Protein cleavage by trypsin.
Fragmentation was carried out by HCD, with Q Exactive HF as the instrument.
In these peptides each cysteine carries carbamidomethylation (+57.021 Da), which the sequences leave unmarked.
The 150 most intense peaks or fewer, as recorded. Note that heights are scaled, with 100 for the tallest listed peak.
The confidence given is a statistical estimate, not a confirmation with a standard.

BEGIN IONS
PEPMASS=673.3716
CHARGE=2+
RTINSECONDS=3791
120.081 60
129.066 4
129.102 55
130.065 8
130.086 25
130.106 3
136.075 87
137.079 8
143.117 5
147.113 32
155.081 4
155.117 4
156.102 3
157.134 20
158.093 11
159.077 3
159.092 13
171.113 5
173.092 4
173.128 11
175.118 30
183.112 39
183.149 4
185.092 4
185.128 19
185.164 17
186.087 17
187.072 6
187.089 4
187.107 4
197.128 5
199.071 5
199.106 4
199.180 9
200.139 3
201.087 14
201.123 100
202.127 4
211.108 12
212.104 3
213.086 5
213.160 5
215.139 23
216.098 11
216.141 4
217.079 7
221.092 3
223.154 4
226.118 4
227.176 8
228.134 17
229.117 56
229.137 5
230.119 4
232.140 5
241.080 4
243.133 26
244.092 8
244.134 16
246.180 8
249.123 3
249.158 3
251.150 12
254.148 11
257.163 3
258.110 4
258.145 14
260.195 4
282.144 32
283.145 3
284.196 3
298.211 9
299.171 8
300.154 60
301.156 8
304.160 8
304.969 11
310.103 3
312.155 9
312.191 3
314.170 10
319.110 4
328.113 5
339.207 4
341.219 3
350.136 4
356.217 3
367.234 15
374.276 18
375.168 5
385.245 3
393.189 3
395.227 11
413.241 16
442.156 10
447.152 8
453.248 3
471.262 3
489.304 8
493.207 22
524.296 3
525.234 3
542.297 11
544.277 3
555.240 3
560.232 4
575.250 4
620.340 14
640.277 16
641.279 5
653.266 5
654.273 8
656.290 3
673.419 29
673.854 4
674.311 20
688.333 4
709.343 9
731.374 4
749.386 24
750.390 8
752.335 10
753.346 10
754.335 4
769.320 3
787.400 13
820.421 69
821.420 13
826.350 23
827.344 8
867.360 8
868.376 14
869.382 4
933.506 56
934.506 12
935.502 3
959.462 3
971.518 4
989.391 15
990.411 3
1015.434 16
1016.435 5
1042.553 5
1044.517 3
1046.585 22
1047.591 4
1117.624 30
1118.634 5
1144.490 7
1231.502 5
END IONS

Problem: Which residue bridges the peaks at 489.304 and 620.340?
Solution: A residue mass of 131.040, that of methionine (M), matches the observed gap of 131.036.

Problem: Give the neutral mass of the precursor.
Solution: The calculation (m/z − 1.00728) × 2 returns 1344.729 Da.

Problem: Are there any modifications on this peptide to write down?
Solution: No, nothing to report.

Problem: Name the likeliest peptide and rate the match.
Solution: EVALLAEMDKVK
ID confidence: almost certain, 99%
Other contenders: none close

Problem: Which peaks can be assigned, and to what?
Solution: y1-H2O = 129.102; y1-NH3 = 130.086; y1-H2O 13C = 130.106; y1 = 147.113; a2 = 201.123; a2 13C = 202.127; b2-H2O = 211.108; b2 = 229.117; b2 13C = 230.119; y2 = 246.180; b3-H2O = 282.144; b3-H2O 13C = 283.145; int. VAL = 284.196; int. ALL = 298.211; b3 = 300.154; b3 13C = 301.156; int. LAE = 314.170; y3 = 374.276; int. MDK = 375.168; a4 = 385.245; b4-H2O = 395.227; b4 = 413.241; int. AEMD = 447.152; y4 = 489.304; y5 = 620.340; y6-H2O = 731.374; y6 = 749.386; y6 13C = 750.390; y7 = 820.421; y7 13C = 821.420; y8 = 933.506; y8 13C = 934.506; y8 13C2 = 935.502; y9 = 1046.585; y9 13C = 1047.591; y10 = 1117.624; y10 13C = 1118.634

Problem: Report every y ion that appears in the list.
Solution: y1, y2, y3, y4, y5, y6, y7, y8, y9 and y10.